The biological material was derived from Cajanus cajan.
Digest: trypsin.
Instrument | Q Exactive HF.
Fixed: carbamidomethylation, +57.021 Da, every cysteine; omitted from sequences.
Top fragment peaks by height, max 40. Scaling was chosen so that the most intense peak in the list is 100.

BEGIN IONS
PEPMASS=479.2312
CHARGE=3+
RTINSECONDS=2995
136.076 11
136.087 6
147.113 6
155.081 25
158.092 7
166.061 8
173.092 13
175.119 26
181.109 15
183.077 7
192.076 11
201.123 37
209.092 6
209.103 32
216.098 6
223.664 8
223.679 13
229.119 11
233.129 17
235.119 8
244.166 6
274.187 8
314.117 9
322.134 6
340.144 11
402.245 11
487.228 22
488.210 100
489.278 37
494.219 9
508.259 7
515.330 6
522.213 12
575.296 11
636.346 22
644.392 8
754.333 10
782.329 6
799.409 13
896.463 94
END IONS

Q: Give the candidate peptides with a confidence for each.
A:
* EAMAHPYFSQVR (confidence 99%)

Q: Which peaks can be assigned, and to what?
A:
imm. Y 136.076
y1-NH3 158.092
a2 173.092
y1 175.119
internal AH-CO 181.109
b2-H2O 183.077
internal AH 209.103
internal SQ 216.098
internal HP 235.119
y2 274.187
b3-H2O 314.117
internal MAH 340.144
y3 402.245
y4 489.278
y8-H2O²⁺ 508.259
b5-H2O 522.213
y5 636.346
b7-H2O 782.329
y6 799.409
y7 896.463

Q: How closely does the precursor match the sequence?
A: The expected m/z is 479.2311, making the error +0.2 ppm.

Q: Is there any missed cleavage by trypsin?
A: None present.

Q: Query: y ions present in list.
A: y1, y2, y3, y4, y5, y6 and y7.